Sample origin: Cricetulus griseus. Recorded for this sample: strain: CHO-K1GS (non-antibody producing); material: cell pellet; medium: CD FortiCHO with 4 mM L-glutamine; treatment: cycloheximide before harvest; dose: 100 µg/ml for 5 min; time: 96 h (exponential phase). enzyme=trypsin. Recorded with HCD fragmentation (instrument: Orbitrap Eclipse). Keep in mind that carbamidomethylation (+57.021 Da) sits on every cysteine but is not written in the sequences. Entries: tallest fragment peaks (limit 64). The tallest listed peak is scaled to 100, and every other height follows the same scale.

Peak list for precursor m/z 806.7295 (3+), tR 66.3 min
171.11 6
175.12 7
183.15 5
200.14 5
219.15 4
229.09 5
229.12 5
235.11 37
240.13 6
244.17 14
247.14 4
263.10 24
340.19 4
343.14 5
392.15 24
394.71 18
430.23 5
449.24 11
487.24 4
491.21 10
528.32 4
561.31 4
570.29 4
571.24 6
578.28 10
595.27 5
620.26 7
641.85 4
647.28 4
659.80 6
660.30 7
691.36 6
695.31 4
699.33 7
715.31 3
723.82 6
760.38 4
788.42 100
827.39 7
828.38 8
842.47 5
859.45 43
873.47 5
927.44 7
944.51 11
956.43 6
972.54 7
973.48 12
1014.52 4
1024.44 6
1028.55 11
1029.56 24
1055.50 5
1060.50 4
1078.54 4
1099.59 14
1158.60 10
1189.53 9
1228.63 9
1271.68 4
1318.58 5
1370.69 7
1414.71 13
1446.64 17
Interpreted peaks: y4 (449.24), y5 +E (578.28), y6 +L (691.36), y7 +P (788.42), y7++ (394.71), y8 +A (859.45), y8++ (430.23), y9 +L (972.54), y10 +G (1029.56), y20++ (1078.54), b2 +DF (263.10), b3 +E (392.15), b4 +V (491.21), b5 +E (620.26), b9 (1060.50), b10 +E (1189.53), b10++ (595.27), b11 +E (1318.58), b11++ (659.80), b12++ +A (695.31), b13 +G (1446.64), b13++ (723.82), b7-H2O (827.39), b7-NH3 (828.38), b13-NH3++ (715.31), a2 (235.11), internal GL (171.11), internal EV (229.12), internal PLE (340.19), internal PNTEE (571.24), b11++ M+1 (660.30)
Proposed sequence: DFEVEKPNTEEAGLAPLENSTK (0.99)
Chemical formula: C104H164N26O40
Theoretical neutral mass: 2417.1598 Da
Precursor mass error: +2.8 ppm
Intensity explained: 67%
Neutral mass: 2417.167 Da
Order not fixed by the main ion series: D1-F2, K6-T9, N19-K22
Likely interfering peptide: NNNIDVAIENIEQK, 2+, precursor 807.41. Ions: b2 (229.09), b3 (343.14), y6 (760.38), y7 (873.47), y8 (944.51), y10 (1158.60), y11 (1271.68)